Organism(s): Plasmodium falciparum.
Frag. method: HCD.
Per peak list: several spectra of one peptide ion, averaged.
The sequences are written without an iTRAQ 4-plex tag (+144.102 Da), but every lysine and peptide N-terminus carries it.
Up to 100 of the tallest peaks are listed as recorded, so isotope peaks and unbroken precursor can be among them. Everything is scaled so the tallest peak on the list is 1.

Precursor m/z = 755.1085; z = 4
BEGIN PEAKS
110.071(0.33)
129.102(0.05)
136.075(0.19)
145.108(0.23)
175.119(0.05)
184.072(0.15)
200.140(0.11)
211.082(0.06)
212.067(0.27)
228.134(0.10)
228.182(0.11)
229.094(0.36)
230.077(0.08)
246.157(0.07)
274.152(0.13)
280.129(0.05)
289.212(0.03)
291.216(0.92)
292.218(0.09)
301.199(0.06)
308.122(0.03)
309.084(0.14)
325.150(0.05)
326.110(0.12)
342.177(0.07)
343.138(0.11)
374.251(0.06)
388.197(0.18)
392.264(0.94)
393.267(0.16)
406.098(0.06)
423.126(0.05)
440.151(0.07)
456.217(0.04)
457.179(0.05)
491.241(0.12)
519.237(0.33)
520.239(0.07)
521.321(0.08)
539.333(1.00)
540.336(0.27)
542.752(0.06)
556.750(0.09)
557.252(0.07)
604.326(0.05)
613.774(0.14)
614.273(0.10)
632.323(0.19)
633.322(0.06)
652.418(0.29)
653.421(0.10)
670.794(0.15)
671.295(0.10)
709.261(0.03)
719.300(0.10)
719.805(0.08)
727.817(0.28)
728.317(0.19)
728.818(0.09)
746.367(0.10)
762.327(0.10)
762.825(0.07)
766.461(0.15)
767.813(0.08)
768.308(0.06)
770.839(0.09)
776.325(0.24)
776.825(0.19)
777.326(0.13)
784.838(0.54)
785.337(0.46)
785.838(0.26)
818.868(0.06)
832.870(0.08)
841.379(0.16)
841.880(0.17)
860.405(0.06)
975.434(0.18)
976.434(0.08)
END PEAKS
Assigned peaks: y1 = 291.22 | y2 = 392.26 | y3 = 539.33 | y4 = 652.42 | y5 = 766.46 | b1 = 274.15 | b2 = 388.20 | b3 = 519.24 | b4 = 632.32 | b5 = 746.37 | b6 = 860.41 | b7 = 975.43 | b8^2+ = 556.75 | b9^2+ = 613.77 | b10^2+ = 670.79 | b11^2+ = 727.82 | b12^2+ = 784.84 | b13^2+ = 841.38 | y2-H2O = 374.25 | y3-H2O = 521.32 | b11-NH3^2+ = 719.30 | b12-NH3^2+ = 776.33 | b13-NH3^2+ = 832.87 | a1 = 246.16 | a3 = 491.24 | a4 = 604.33 | int. LN-CO = 200.14 | int. LN = 228.13 | int. NN = 229.09 | int. ND = 230.08 | int. LNN = 342.18 | int. NNN = 343.14 | int. NNNI = 456.22 | int. NNNN = 457.18 | imm(H) = 110.07 | intact tag = 145.11 | y1 iso1 = 292.22 | y2 iso1 = 393.27 | b3 iso1 = 520.24 | y3 iso1 = 540.34 | b8^2+ iso1 = 557.25 | b9^2+ iso1 = 614.27 | b4 iso1 = 633.32 | y4 iso1 = 653.42 | b10^2+ iso1 = 671.30 | b11-NH3^2+ iso1 = 719.81 | b11^2+ iso1 = 728.32 | b11^2+ iso2 = 728.82 | b12-NH3^2+ iso1 = 776.83 | b12-NH3^2+ iso2 = 777.33 | b12^2+ iso1 = 785.34 | b12^2+ iso2 = 785.84 | b13^2+ iso1 = 841.88 | b7 iso1 = 976.43
Call: ENMLNNDHNNNNINNNNNNLFTK
Confidence in the match: high, 99%
Alternatives: none close
Modified residues: only the fixed ones | Theoretical neutral mass: 3016.4049 Da | Explained intensity: 84% | Bond coverage: 18 of 22